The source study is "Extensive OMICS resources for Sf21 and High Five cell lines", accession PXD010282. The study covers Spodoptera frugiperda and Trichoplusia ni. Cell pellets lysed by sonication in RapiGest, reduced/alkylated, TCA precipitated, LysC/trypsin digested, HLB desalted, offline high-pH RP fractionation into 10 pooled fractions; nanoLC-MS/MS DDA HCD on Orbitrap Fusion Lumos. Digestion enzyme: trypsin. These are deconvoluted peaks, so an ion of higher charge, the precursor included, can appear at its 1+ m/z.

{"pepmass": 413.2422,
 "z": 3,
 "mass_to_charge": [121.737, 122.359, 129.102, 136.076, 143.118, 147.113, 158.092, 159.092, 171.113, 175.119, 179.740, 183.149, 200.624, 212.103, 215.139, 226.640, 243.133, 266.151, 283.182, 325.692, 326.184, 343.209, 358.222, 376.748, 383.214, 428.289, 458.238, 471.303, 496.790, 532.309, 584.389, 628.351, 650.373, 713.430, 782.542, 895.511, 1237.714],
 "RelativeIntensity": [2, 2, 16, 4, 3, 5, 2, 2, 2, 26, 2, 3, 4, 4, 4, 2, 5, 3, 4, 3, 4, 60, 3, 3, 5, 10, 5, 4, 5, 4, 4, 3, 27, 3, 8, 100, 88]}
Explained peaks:
143.118 internal LG-28
158.092 y1-17
171.113 internal LG
175.119 y1
200.624 b3^2
325.692 b6-17^2
326.184 y3-17
343.209 y3
383.214 b3-17
458.238 y4
496.790 b9^2
532.309 b10^2
628.351 y6
650.373 b6-17
895.511 b8
1237.714 parent
Candidate: SRRPLGIDPAR
Estimated probability: 0.99
Mods: none; Matched intensity: 78%; Source protein: non-specific serine/threonine protein kinase (LOC113507599, A0A7E5WZD4); Species: Trichoplusia ni; Neutral mass: 1236.705 Da; Residues whose order the peaks leave open: S1-R3, P4-L5, G6-I7